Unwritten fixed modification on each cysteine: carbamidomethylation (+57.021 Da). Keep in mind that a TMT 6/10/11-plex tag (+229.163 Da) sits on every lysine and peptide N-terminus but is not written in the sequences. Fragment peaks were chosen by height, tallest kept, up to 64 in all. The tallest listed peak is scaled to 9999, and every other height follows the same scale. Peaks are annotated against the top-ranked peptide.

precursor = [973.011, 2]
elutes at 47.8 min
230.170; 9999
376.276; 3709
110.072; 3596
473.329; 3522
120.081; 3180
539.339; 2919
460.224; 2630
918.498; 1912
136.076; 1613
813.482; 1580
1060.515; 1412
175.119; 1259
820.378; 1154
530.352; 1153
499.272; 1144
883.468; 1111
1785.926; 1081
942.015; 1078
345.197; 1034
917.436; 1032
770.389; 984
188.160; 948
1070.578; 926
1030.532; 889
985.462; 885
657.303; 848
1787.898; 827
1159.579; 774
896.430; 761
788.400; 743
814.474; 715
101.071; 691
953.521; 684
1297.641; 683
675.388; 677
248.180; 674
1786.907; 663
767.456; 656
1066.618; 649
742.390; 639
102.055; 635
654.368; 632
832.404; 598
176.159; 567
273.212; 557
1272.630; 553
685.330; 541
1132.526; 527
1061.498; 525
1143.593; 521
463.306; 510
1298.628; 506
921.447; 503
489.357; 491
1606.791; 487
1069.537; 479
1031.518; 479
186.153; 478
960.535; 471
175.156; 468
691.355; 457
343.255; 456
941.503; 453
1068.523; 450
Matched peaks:
cleaved tag: 230.170
y1: 376.276
y2: 473.329
imm(F): 120.081
b2: 460.224
y5: 813.482
y3: 530.352
b1: 345.197
b7: 985.462
imm(E): 102.055
b8: 1132.526
Ranked matches: {"DDPEGLEFPWGPK": "almost certain"}
Mods: only the fixed ones; Formula: C85[13C]8H135N17[15N]2O26; Bond coverage: 7 of 12; Organism: Homo sapiens; Measured neutral mass: 1944.007 Da

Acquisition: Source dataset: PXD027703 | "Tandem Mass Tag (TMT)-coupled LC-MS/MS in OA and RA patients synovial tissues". Sample organism: Homo sapiens. Recorded for this sample: run type: fraction series; material: synovial tissue; mixed groups: rheumatoid arthritis pools and osteoarthritis pools; extract: high pH reversed-phase peptide fraction. The proteins underwent trypsin digestion. Measured on Q Exactive (HCD).